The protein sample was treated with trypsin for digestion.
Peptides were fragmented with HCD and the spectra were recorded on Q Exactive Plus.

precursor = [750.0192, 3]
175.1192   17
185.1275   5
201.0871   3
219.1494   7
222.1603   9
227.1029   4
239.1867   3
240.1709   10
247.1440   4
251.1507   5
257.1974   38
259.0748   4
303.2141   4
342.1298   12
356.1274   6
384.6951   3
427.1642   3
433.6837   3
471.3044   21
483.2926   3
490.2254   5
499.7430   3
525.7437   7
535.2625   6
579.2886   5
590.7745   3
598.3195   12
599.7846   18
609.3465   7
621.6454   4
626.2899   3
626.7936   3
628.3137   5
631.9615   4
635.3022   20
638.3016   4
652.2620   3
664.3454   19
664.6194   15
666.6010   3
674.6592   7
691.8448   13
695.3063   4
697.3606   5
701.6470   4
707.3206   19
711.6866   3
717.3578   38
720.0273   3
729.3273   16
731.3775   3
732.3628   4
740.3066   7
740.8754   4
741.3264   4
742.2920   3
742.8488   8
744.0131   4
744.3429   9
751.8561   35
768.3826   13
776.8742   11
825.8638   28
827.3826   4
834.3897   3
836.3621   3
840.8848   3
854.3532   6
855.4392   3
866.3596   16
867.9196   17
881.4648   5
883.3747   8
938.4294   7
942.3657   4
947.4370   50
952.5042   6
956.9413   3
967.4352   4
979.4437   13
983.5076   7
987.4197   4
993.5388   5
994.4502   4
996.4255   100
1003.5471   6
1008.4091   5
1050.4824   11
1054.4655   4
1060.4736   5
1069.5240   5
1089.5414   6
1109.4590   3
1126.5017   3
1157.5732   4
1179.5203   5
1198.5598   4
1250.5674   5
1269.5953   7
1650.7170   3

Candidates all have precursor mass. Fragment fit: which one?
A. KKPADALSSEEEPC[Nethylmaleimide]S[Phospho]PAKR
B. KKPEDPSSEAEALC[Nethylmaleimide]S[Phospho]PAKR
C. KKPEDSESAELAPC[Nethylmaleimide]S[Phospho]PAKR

B
Matched b and y ions: 10 for A, 28 for B and 15 for C.

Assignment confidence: near certain, 99%
Identified fragments:
y17++: 996.4255
y17-H3PO4++: 947.4370
precursor-H3PO4+++: 717.3578
b2: 257.1974
y14++: 825.8638
y4: 471.3044
b12++: 635.3022
y18+++: 707.3206
b11++: 599.7846
y1: 175.1192
y6: 866.3596
y17+++: 664.6194
y6-H3PO4: 768.3826
y7: 979.4437
b13++: 691.8448
b5: 598.3195
int(PED): 342.1298
y14-H3PO4++: 776.8742
y8: 1050.4824
b2-NH3: 240.1709
precursor-NH3+++: 744.3429
y15++: 883.3747
y8++: 525.7437
b12: 1269.5953
b10++: 535.2625
y8-H3PO4: 952.5042
y10: 1250.5674
y7-H3PO4: 881.4648
y7++: 490.2254
b10: 1069.5240
y18++: 1060.4736
int(AL): 185.1275
y9: 1179.5203
int(PE): 227.1029
y5: 638.3016
b11: 1198.5598
y2: 303.2141
y17-H2O++: 987.4197
precursor-H2O+++: 744.0131
y6++: 433.6837
int(EA): 201.0871
b9++: 499.7430
b11-H2O++: 590.7745
y14: 1650.7170
b12-NH3++: 626.7936
y15-H3PO4++: 834.3897
y6-H3PO4++: 384.6951
b4: 483.2926
b2-H2O: 239.1867